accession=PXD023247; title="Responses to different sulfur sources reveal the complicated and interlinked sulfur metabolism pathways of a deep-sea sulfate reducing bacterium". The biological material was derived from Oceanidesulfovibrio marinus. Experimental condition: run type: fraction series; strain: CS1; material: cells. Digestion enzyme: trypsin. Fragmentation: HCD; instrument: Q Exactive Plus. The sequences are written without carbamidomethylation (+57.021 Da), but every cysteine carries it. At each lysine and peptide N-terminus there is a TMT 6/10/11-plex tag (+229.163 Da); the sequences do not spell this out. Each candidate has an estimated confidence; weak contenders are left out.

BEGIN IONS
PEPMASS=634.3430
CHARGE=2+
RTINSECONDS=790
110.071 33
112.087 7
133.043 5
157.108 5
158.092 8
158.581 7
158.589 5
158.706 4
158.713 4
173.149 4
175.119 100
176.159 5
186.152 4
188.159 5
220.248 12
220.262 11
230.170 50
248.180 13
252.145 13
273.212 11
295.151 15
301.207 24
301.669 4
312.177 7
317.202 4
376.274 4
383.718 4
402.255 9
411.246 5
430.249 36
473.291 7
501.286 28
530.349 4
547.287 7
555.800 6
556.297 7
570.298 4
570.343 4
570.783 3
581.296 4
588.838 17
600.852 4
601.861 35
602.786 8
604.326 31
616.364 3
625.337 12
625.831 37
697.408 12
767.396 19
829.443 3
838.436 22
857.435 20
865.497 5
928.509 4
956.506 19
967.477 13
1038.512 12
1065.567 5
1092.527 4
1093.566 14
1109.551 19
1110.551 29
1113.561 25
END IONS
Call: AEAPVCVHR [firm, 99%]
Mods: only the fixed ones
Formula: C51[13C]4H91N16[15N]O15S
Calculated mass: 1266.6706 Da
Matched intensity: 62%
Bond coverage: 7 of 8
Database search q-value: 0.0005
Precursor neutral mass: 1266.671 Da
Ion assignments: imm H = 110.071 | imm R-NH3 = 112.087 | imm C(cam) = 133.043 | y1-H2O = 157.108 | y1-NH3 = 158.092 | y1 = 175.119 | tag ion = 230.170 | a1 = 273.212 | y2-NH3 = 295.151 | b1 = 301.207 | y2 = 312.177 | a2 = 402.255 | y3 = 411.246 | b2 = 430.249 | a3 = 473.291 | b3 = 501.286 | b8++ = 547.287 | parent-H2O++ = 625.337 | parent-NH3++ = 625.831 | b5 = 697.408 | y6 = 767.396 | a6 = 829.443 | y7 = 838.436 | b6 = 857.435 | a7 = 928.509 | b7 = 956.506 | y8 = 967.477 | a8 = 1065.567 | b8 = 1093.566